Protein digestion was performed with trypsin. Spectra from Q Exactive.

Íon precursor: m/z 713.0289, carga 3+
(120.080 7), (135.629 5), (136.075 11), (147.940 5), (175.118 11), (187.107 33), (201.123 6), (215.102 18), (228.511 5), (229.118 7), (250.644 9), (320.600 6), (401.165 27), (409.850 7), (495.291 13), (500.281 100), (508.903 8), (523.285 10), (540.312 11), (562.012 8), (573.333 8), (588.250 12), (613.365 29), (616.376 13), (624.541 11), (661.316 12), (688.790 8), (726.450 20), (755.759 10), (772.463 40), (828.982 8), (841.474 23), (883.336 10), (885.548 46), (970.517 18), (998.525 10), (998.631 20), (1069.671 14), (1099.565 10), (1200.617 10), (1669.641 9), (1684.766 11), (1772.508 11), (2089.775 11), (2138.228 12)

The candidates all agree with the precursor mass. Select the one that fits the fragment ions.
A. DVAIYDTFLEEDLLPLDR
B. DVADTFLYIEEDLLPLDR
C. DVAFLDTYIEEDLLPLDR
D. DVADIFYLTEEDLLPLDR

Candidate D, DVADIFYLTEEDLLPLDR.

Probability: 0.99
Matched peaks:
F immonium 120.080
Y immonium 136.075
y1 175.118
a2 187.107
int. DI-CO 201.123
b2 215.102
int. DI 229.118
y4(2+) 250.644
b4 401.165
y4 500.281
y5 613.365
b6 661.316
y6 726.450
y7 841.474
y8 970.517
y9 1099.565
y10 1200.617